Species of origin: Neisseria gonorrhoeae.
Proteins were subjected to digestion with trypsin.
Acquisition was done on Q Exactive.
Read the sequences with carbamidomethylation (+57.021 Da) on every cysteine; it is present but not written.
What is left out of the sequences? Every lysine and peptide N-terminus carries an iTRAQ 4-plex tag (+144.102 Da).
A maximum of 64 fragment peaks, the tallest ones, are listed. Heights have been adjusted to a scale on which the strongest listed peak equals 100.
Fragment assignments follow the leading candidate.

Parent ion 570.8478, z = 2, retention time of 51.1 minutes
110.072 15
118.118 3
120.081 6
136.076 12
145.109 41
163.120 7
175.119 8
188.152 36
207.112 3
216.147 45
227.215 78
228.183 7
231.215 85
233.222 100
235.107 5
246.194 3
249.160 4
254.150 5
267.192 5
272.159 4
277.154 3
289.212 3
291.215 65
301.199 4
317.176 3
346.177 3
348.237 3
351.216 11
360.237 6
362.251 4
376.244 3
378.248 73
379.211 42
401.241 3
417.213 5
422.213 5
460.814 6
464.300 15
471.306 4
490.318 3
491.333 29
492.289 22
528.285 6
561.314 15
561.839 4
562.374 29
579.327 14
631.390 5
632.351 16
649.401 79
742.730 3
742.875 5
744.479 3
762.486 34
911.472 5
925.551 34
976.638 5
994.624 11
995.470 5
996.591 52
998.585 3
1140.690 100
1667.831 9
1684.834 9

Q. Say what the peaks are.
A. y1 291.215, y2 378.248, y3 491.333, y4 562.374, y5 649.401, y6 762.486, y7 925.551, b1 216.147, b2 379.211, b4 579.327, y2-18 360.237, y5-18 631.390, y6-18 744.479, b4-18 561.314, b5-18 632.351, a1 188.152, a2 351.216, a3 464.300, precursor-18^2+ 561.839, precursor 1140.690, internal YL-28 249.160, internal LSA-18 254.150, internal LSA 272.159, internal YL 277.154, Imm-Y 136.076, cleaved tag 145.109

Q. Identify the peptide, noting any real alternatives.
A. AYLSALSK, probability 99%

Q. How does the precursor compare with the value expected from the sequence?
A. Calculated m/z: 570.8470; error: +1.4 ppm.

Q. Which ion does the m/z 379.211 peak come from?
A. The peak at m/z 379.211 belongs to b2, i.e. the first 2 residues (AY), charge 1+.